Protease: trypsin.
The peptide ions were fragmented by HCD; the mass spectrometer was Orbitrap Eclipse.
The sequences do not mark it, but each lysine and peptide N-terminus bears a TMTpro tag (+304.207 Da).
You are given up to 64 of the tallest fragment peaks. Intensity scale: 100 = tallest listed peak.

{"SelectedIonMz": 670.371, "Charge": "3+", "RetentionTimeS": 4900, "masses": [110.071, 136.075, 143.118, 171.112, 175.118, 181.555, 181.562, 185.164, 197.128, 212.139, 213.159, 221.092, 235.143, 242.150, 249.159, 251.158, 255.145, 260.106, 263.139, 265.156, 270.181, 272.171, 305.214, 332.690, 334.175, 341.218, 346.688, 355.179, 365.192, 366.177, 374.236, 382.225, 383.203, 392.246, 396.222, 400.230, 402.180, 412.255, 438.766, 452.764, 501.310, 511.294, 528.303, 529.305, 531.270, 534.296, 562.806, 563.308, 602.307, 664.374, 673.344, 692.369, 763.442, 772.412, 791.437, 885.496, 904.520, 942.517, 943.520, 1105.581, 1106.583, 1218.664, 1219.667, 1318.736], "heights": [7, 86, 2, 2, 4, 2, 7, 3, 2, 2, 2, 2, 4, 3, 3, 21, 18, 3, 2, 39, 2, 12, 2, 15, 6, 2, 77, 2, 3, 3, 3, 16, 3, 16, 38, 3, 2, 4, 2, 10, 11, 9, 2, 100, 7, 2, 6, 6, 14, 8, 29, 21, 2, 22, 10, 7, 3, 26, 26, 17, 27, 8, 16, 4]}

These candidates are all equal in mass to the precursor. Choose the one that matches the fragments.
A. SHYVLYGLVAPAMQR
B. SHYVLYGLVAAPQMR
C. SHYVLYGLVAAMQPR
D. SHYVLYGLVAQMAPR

C, peptide SHYVLYGLVAAMQPR.

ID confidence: confident
Labelled peaks:
175.118  y1
272.171  y2
400.230  y3
531.270  y4
602.307  y5
673.344  y6
772.412  y7
885.496  y8
942.517  y9
1105.581  y10
1218.664  y11
392.246  b1
529.305  b2
265.156  b2^2+
692.369  b3
346.688  b3^2+
791.437  b4
396.222  b4^2+
904.520  b5
452.764  b5^2+
534.296  b6^2+
562.806  b7^2+
255.145  y2-NH3
383.203  y3-NH3
511.294  b2-H2O
1219.667  b8-H2O
1318.736  b9-H2O
501.310  a2
763.442  a4
143.118  GL-CO internal
171.112  GL internal
185.164  VL-CO internal
213.159  VL internal
221.092  YG internal
235.143  YV-CO internal
242.150  VAA internal
260.106  MQ internal
263.139  YV internal
270.181  GLV internal
334.175  LYG internal
341.218  GLVA internal
402.180  AAMQ internal
110.071  immonium H
136.075  immonium Y
305.214  intact tag
563.308  b7^2+ 13C
943.520  y9 13C